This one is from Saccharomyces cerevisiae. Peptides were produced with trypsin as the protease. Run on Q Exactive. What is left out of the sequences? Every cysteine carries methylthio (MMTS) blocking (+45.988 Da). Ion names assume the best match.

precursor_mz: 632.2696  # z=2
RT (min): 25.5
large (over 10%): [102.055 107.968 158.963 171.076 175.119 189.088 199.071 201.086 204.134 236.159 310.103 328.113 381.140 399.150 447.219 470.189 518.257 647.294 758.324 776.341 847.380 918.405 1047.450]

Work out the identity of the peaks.
ion	m/z
a1	102.055
a2	189.088
b2-H2O	199.071
int EA	201.086
y2	204.134
b3-H2O	328.113
b4-H2O	399.150
y4	447.219
b5-H2O	470.189
y5	518.257
y6	647.294
y7-H2O	758.324
y7	776.341
y8	847.380
y9	918.405
y10	1047.450

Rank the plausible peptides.
ESEAAEEANEGK, 0.99

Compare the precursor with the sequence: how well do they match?
-1.3 ppm, based on a calculated m/z of 632.2704.